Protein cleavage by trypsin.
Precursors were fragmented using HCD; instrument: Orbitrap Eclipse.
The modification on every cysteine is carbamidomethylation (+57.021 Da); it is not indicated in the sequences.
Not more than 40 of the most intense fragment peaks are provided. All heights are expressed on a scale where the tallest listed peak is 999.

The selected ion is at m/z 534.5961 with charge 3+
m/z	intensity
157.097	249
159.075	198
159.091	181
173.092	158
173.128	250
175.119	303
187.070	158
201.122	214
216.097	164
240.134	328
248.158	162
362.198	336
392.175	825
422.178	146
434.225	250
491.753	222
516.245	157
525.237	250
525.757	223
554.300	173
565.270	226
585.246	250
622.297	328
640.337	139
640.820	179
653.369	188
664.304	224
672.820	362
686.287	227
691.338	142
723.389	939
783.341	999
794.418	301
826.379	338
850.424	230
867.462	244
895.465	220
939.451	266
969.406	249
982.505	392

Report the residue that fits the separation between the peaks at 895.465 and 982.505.
Observed 87.040, residue mass 87.032, matched to serine (S).

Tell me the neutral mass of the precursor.
The expression (m/z − 1.00728) × 3 evaluates to 1600.766 Da.

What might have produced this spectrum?
GTVTNM[Oxidation]STAPNHTVR (0.90)

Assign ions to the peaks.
{"y6": 723.389, "y9": 982.505, "y12²⁺": 672.820, "y6²⁺": 362.198, "y11²⁺": 622.297, "b3-H2O": 240.134, "y1": 175.119, "y7": 794.418, "y10²⁺": 565.270, "y12-NH3²⁺": 664.304, "y9²⁺": 491.753, "y8": 895.465, "b2": 159.075, "y12-CH4SO²⁺": 640.820}

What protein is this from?
E3 SUMO-protein ligase RanBP2 (Ranbp2, A0A8C2QC64), residues 1305 to 1319; the same sequence is also encoded elsewhere (other genes: 1).

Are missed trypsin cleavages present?
Count: 0.

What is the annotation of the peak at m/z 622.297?
m/z 622.297 corresponds to y11²⁺, i.e. the last 11 residues (NMSTAPNHTVR), charge 2+.